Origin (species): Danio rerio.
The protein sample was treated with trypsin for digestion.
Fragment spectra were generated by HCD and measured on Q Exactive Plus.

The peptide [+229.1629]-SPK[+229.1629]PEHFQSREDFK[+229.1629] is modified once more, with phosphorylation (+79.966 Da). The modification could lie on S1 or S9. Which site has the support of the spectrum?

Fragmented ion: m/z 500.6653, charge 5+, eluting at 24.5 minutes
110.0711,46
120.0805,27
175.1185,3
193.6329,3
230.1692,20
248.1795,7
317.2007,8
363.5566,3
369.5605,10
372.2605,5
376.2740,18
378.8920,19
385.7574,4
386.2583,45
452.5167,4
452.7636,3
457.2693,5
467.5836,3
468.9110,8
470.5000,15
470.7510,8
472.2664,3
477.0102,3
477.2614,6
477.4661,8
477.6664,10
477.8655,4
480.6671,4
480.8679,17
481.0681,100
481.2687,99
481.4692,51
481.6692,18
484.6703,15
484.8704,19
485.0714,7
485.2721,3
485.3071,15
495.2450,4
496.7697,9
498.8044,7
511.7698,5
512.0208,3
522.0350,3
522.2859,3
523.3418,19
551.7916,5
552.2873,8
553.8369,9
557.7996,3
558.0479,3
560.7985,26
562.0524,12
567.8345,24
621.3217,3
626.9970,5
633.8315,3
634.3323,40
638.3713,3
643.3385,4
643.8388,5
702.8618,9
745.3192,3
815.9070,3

S9 bears the modification, and the peptide is [+229.1629]-SPK[+229.1629]PEHFQS[+79.9663]REDFK[+229.1629]. b6+++ at 378.8920, b3++ at 386.2583 and b6++ at 567.8345 will fit S9 but will not fit S1.

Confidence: near certain
Peaks accounted for: 110.0711 imm H, 120.0805 imm F, 230.1692 whole tag, 317.2007 b1, 376.2740 y1, 378.8920 b6+++, 386.2583 b3++, 481.0681 p-H3PO4^5, 481.2687 p-H3PO4^5 13C, 481.4692 p-H3PO4^5 13C2, 481.6692 p-H3PO4^5 13C3, 496.7697 y6-H3PO4++, 523.3418 y2, 560.7985 y7-H3PO4++, 567.8345 b6++, 634.3323 y8-H3PO4++, 638.3713 y3, 702.8618 y9-H3PO4++, 815.9070 y11-H3PO4++